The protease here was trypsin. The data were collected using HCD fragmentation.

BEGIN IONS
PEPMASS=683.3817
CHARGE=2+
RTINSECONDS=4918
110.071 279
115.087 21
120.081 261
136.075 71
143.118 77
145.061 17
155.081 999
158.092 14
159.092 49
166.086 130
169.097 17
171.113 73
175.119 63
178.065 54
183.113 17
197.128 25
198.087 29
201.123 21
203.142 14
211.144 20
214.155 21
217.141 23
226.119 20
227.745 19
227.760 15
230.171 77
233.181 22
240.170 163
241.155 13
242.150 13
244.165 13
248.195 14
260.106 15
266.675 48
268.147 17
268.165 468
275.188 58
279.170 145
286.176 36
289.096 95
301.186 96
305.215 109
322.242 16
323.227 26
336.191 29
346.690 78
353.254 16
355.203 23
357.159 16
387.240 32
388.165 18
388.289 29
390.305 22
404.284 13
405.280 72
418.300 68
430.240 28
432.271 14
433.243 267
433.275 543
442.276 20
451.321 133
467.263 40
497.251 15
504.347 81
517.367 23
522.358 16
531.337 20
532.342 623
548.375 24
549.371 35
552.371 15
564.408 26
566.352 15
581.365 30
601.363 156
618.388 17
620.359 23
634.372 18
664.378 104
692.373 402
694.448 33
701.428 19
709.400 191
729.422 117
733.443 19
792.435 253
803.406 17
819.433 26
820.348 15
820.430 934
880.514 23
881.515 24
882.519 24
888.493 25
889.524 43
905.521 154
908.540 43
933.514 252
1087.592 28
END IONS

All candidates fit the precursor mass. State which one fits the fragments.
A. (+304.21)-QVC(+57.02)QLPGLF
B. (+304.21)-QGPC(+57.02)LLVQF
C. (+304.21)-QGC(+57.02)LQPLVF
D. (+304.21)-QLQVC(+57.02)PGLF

(A)

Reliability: almost certain, 99%
What each peak is: 166.086 [y1], 279.170 [y2], 336.191 [y3], 433.243 [y4], 433.275 [b1], 532.342 [b2], 692.373 [b3], 820.430 [b4], 933.514 [b5], 1087.592 [b7], 803.406 [b4-NH3], 405.280 [a1], 504.347 [a2], 664.378 [a3], 792.435 [a4], 905.521 [a5], 143.118 [internal GL-CO], 155.081 [internal PG], 171.113 [internal GL], 211.144 [internal LP], 214.155 [internal QL-CO], 242.150 [internal QL], 260.106 [internal VC(+57.02)], 268.165 [internal LPG], 289.096 [internal C(+57.02)Q], 388.165 [internal VC(+57.02)Q], 120.081 [imm. F], 305.215 [intact tag]